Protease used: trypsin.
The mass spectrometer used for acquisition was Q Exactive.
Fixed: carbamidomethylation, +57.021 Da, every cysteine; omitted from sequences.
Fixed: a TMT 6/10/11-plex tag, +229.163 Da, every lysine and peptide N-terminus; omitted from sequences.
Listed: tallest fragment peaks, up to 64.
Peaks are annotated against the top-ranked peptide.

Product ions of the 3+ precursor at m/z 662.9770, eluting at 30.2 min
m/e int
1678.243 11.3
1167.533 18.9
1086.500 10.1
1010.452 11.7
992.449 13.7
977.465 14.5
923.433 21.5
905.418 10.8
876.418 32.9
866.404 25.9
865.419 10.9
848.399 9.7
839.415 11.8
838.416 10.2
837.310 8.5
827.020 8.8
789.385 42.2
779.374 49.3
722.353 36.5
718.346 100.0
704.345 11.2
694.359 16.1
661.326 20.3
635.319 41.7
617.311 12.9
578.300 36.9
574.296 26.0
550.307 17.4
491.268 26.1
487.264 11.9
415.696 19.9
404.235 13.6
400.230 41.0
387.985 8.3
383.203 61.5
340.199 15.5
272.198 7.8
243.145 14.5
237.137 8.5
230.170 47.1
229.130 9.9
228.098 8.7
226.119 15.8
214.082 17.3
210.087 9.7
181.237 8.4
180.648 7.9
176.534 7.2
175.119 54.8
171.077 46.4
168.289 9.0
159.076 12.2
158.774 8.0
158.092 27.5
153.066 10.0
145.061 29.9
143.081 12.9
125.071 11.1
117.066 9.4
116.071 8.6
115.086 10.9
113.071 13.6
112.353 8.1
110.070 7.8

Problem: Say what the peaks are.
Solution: 175.119: y1 +R, 400.230: y4 +PGA, 487.264: y5 +S, 574.296: y6 +S, 661.326: y7 +S, 718.346: y8 +G, 789.385: y9 +A, 876.418: y10 +S, 977.465: y11 +T, 404.235: b2 +SS, 491.268: b3 +S, 578.300: b4 +S, 635.319: b5 +G, 722.353: b6 +S, 779.374: b7 +G, 866.404: b8 +S, 923.433: b9 +G, 1010.452: b10 +S, 158.092: y1-17, 229.130: y2-17, 383.203: y4-17, 617.311: b5-18, 704.345: b6-18, 848.399: b8-18, 905.418: b9-18, 992.449: b10-18, 550.307: a4, 694.359: a6, 838.416: a8, 117.066: internal SG-28, 145.061: internal SG, 159.076: internal SA, 226.119: internal PGA, 230.170: tag ion

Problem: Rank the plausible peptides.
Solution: SSSSGSGSGSTSAGSSSPGAR
Certainty: confident

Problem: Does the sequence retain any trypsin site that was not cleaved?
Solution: Missed sites: 0.